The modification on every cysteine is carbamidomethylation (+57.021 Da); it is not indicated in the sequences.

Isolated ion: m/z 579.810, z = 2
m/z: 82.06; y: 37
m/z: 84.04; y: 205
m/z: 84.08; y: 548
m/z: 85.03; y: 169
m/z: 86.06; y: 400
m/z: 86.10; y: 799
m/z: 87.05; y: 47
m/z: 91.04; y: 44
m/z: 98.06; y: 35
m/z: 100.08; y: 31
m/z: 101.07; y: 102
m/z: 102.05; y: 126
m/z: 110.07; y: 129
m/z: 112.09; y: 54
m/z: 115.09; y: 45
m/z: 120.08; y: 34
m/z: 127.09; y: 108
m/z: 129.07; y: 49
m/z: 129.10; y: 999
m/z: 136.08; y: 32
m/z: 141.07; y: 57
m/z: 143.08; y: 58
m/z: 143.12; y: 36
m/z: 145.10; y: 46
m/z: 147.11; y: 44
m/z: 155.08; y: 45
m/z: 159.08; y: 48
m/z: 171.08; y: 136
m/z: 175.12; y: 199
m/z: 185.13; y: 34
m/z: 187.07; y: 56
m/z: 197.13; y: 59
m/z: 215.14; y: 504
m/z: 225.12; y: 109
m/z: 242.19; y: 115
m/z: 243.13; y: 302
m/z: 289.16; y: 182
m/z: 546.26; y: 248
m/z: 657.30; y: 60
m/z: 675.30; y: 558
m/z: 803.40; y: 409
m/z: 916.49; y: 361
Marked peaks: 175.12 is y1 +R, 289.16 is y2 +N, 546.26 is y4 +QE, 675.30 is y5 +E, 803.40 is y6 +K, 916.49 is y7 +L, 243.13 is b2 +EI, 657.30 is y5-H2O, 225.12 is b2-H2O, 102.05 is a1, 215.14 is a2, 242.19 is LK internal, 84.04 is E-H2O immonium, 84.08 is K-NH3 immonium, 86.10 is L/I immonium, 87.05 is N immonium, 101.07 is Q immonium, 112.09 is R-NH3 immonium
Leading candidate: EILKEQENR
Posterior probability: 0.99
PTMs: none
Molecular formula: C48H83N15O18
Intensity explained: 64%
Bond coverage: 6 of 8
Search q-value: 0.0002
From protein: Parkinson disease protein 7 (PARK7, Q99497)
Organism: Homo sapiens
Measured neutral mass: 1157.605 Da
Residues whose order the peaks leave open: E1-I2, Q6-E7

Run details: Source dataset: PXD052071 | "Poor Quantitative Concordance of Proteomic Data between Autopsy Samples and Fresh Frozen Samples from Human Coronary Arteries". Biological source: Homo sapiens. Proteins were cut into peptides with trypsin. Note that the data were acquired on Q Exactive HF with HCD fragmentation.